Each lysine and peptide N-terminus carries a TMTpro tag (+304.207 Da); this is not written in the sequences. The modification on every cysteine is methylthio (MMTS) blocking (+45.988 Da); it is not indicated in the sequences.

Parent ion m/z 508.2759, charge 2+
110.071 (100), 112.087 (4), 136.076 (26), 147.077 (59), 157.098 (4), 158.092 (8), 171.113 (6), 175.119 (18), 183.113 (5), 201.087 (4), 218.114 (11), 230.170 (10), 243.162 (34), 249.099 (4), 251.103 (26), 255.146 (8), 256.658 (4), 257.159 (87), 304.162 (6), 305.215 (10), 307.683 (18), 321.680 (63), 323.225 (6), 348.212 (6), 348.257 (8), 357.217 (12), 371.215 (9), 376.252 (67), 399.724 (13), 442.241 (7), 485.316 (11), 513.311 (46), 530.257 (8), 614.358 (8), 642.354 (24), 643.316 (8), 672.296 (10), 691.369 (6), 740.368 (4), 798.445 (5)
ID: AHEVGAQ, 99%
Molecular formula: C37[13C]7H71N11[15N]2O14 | Calculated mass: 1014.5419 Da | Precursor mass error: -4.6 ppm | Intensity explained: 49% | Cleavages seen: 6 of 6 | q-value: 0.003 | From protein: Mediator of DNA damage checkpoint protein 1 (MDC1, Q14676) | Position in protein: 620-626 | Protein's organism: Homo sapiens | Precursor neutral mass: 1014.537 Da | Peptide ends: one end was not made by the enzyme | Residues whose order the peaks leave open: none
Assigned peaks:
147.077  y1
218.114  y2
376.252  b1
513.311  b2
642.354  b3
371.215  b4++
798.445  b5
399.724  b5++
201.087  y2-NH3
348.257  a1
485.316  a2
614.358  a3
157.098  internal-VG
110.071  imm. H
305.215  whole tag

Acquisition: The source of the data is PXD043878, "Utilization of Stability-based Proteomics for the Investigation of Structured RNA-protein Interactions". organism=Homo sapiens. Experimental condition: strain: LNCaP; material: nuclear lysate. The protease here was trypsin. MS2 spectra: HCD, acquired on Orbitrap Exploris 480.